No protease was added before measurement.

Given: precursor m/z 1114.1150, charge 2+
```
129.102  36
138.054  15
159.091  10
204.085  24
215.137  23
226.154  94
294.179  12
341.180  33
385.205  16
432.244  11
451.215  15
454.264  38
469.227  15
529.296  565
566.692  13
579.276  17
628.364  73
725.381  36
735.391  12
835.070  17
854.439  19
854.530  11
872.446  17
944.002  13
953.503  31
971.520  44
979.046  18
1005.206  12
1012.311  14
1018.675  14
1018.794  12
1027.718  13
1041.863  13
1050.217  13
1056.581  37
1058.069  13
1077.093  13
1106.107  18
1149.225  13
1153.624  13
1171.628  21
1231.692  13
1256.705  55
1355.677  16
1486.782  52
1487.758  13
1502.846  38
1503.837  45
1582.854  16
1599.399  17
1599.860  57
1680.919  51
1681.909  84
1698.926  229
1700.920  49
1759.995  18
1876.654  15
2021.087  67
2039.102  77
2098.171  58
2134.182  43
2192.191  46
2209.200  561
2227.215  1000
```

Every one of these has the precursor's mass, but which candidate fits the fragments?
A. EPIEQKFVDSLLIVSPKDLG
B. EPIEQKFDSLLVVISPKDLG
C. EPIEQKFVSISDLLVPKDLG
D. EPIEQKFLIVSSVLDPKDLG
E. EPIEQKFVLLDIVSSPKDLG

C

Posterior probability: 0.99
Assigned peaks:
226.154 internal-PK
341.180 internal-PKD
432.244 y4+
451.215 b4-H2O+
454.264 internal-PKDL
469.227 b4+
529.296 y5+
579.276 b5-H2O+
628.364 y6+
725.381 b6+
854.439 b7-H2O+
854.530 y8+
872.446 b7+
953.503 b8-H2O+
971.520 b8+
1056.581 y10+
1153.624 b10-H2O+
1171.628 b10+
1256.705 y12+
1355.677 b12-H2O+
1486.782 b13+
1502.846 y14+
1503.837 y14+ isotope
1599.860 b14+
1680.919 b15-H2O+
1681.909 b15-NH3+
1698.926 b15+
2021.087 b18-H2O+
2039.102 b18+
2098.171 y19+
2134.182 b19-H2O+
2227.215 precursor+